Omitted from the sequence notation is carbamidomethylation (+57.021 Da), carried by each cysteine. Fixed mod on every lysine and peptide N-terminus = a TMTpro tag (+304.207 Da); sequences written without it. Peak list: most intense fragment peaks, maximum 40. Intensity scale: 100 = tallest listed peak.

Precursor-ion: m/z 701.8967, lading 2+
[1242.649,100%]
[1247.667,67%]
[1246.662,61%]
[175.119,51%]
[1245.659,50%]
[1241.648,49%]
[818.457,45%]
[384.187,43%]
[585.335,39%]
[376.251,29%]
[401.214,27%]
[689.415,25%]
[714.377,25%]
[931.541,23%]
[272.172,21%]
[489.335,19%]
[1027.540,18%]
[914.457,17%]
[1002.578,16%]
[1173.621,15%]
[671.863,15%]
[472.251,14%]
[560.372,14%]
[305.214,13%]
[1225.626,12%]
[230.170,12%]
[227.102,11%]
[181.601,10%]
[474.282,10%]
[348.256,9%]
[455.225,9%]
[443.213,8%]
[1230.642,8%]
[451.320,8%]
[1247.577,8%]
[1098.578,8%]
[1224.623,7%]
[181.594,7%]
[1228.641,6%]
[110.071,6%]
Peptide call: AIAEELAPER, near certain
Mods: only the fixed ones
Cleavages seen: 8 of 9
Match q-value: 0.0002
Marked peaks:
[1242.649,100%] ?
[1247.667,67%] ?
[1246.662,61%] ?
[175.119,51%] y1
[1245.659,50%] ?
[1241.648,49%] ?
[818.457,45%] b5
[384.187,43%] y3-NH3
[585.335,39%] y5
[376.251,29%] b1
[401.214,27%] y3
[689.415,25%] b4
[714.377,25%] y6
[931.541,23%] b6
[272.172,21%] ?
[489.335,19%] b2
[1027.540,18%] y9
[914.457,17%] y8
[1002.578,16%] b7
[1173.621,15%] ?
[671.863,15%] ?
[472.251,14%] y4
[560.372,14%] b3
[305.214,13%] tag ion
[1225.626,12%] ?
[230.170,12%] ?
[227.102,11%] int PE
[181.601,10%] ?
[474.282,10%] ?
[348.256,9%] a1
[455.225,9%] y4-NH3
[443.213,8%] int IAEE
[1230.642,8%] ?
[451.320,8%] ?
[1247.577,8%] ?
[1098.578,8%] ?
[1224.623,7%] ?
[181.594,7%] ?
[1228.641,6%] ?
[110.071,6%] ?

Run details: The sample was sourced from Mus musculus. Mouse liver proteins digested with trypsin, peptides labelled with TMTpro 16-plex, pooled 1:1 across channels, C18 SPE; Orbitrap Eclipse LC-MS with hrMS2, SPS-MS3 or RTS-MS3 acquisition, with or without FAIMS. The sample: material: liver; mixed channels: liver from 8 mouse strains (129S1/SvImJ, A/J, C57BL/6J, CAST/EiJ, NOD/ShiLtJ, NZO/HlLtJ, PWK/PhJ, WSB/EiJ). Proteins were digested with trypsin. Mass spectrometer: Orbitrap Eclipse. Fragmentation method: HCD.